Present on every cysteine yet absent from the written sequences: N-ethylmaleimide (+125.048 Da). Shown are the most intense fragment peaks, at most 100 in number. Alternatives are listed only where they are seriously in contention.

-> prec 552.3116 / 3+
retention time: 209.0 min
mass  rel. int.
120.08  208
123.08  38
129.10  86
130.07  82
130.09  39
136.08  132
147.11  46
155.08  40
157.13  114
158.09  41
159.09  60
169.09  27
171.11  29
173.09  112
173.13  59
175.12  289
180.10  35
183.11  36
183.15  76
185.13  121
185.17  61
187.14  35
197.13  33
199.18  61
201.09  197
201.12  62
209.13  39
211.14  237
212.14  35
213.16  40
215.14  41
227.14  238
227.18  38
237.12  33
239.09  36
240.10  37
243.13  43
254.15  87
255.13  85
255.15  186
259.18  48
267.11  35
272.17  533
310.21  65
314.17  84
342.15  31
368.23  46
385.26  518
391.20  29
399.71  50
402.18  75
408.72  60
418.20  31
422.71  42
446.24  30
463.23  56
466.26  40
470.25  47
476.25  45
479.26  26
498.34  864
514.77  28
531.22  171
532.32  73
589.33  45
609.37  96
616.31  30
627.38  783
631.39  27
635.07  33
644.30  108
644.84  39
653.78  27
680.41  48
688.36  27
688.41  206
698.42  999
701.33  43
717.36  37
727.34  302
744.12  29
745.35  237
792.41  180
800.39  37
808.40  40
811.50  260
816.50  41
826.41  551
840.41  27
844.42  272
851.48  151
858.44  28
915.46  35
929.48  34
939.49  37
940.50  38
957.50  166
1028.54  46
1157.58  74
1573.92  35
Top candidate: TYHELTVLAELLPR
Confidence: 0.99
Formula: C76H123N19O22
Monoisotopic mass: 1653.9090 Da
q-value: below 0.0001
Neutral mass: 1653.913 Da
Order not fixed by the main ion series: T1-H3
Explained peaks:
m/z 698.42: y6
m/z 498.34: y4
m/z 627.38: y5
m/z 826.41: b7-H2O
m/z 272.17: y2
m/z 385.26: y3
m/z 727.34: b6-H2O
m/z 175.12: y1
m/z 844.42: b7
m/z 811.50: y7
m/z 211.14: int. LP
m/z 745.35: b6
m/z 201.09: int. AE
m/z 255.15: y2-NH3
m/z 531.22: b4
m/z 957.50: b8
m/z 136.08: immonium Y
m/z 185.13: int. LA
m/z 157.13: int. LA-CO
m/z 173.09: int. AE-CO
m/z 644.30: b5
m/z 609.37: y5-H2O
m/z 314.17: int. LAE
m/z 183.15: int. LP-CO
m/z 402.18: b3
m/z 1157.58: b10
m/z 201.12: int. TV
m/z 185.17: int. VL-CO
m/z 199.18: int. LL-CO
m/z 173.13: int. TV-CO
m/z 680.41: y6-H2O
m/z 470.25: b8-H2O++
m/z 1028.54: b9
m/z 368.23: y3-NH3
m/z 243.13: int. EL
m/z 422.71: b7++
m/z 215.14: int. LT
m/z 158.09: y1-NH3
m/z 213.16: int. VL
m/z 227.18: int. LL
m/z 940.50: b8-H2O isotope
m/z 717.36: a6
m/z 939.49: b8-H2O
m/z 183.11: int. TV-H2O
m/z 267.11: int. HE
m/z 187.14: int. LT-CO
m/z 197.13: int. LT-H2O
m/z 237.12: a2
m/z 616.31: a5
m/z 514.77: b9++
m/z 479.26: b8++

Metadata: Taxon: Drosophila melanogaster. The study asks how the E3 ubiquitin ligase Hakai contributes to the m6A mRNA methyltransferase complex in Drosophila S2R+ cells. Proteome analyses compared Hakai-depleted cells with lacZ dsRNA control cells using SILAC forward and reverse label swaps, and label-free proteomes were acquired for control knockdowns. Sample details: strain: S2R+; material: cells; genotype: control knockdown (lacZ dsRNA). Proteins were proteolysed with trypsin. Data were collected with HCD fragmentation on Q Exactive Plus.